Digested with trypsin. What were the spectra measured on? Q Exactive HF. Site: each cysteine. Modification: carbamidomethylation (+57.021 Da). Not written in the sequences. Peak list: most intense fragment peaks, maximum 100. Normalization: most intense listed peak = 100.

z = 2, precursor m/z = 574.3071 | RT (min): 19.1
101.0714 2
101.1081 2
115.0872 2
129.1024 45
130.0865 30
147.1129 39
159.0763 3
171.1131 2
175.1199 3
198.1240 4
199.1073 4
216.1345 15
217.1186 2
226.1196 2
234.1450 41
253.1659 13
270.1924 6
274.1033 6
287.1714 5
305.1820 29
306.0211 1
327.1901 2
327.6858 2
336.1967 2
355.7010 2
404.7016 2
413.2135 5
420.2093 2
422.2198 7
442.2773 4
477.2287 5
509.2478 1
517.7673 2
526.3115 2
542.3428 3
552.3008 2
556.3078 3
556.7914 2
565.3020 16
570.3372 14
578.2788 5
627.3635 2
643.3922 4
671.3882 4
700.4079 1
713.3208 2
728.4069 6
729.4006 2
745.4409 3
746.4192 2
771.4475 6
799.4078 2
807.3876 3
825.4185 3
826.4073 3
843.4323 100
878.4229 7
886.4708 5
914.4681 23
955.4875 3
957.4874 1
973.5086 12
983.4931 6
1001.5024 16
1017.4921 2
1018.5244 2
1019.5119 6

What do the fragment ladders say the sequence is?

The neutral mass is 1146.600 Da for the 2+ precursor at m/z 574.3071.

y-ion ladder, read starting at the C-terminus, from H2O plus a proton (19.018):
y1 147.1129: +128.0951 = K
y2 234.1450: +87.0321 = S
y3 305.1820: +71.0370 = A
y4 420.2093: +115.0273 = D
y5 477.2287: +57.0194 = G
y6 578.2788: +101.0501 = T
y8 807.3876: +229.1088 = possibly Q + T
y9 878.4229: +71.0353 = A
From the last y ion to the intact peptide (MH+): 269.18 = possibly L/I + R

Start at 1.007 (a proton) and follow the b series from the N-terminus:
b2 270.1924: +269.1851 = possibly L/I + R
b4 442.2773: +172.0849 = possibly A + T
b5 570.3372: +128.0599 = Q
b6 671.3882: +101.0510 = T
b7 728.4069: +57.0187 = G
b8 843.4323: +115.0254 = D
b9 914.4681: +71.0358 = A
b10 1001.5024: +87.0343 = S
Difference between MH+ less water and the last b ion: 128.09 = K

Across the two ladders, b 442.2773 to the complement of y 807.3876: 101.05 = T

Combined: <269.1851>ATQTGDASK. These steps give only the mass of each gap.

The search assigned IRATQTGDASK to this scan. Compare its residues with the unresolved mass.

IR accounts for the 269.1851 gap (calc. 269.185).
The peptide's calculated mass is 1146.599 Da.

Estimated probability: 99%
Peak annotations: b8 843.4323, y1-H2O 129.1024, y2 234.1450, y1 147.1129, y1-NH3 130.0865, y3 305.1820, b9 914.4681, p-H2O(2+) 565.3020, b10 1001.5024, y2-H2O 216.1345, b5 570.3372, b2-NH3 253.1659, a10 973.5086, b8(2+) 422.2198, y9 878.4229, b7 728.4069, b2 270.1924, b10-H2O 983.4931, internal TGD 274.1033, y6 578.2788, b8-H2O(2+) 413.2135, y5 477.2287, a9 886.4708, y3-H2O 287.1714, b6 671.3882, b4 442.2773, a6 643.3922, internal TG 159.0763, b8-H2O 825.4185, y8 807.3876, b8-NH3 826.4073, a5 542.3428, b7-H2O(2+) 355.7010, y4 420.2093, b6(2+) 336.1967, b6-NH3(2+) 327.6858, y10-NH3 1017.4921, immonium K 101.1081, y2-NH3 217.1186, y10(2+) 517.7673, immonium Q 101.0714, b6-H2O(2+) 327.1901, a7 700.4079, y10-NH3(2+) 509.2478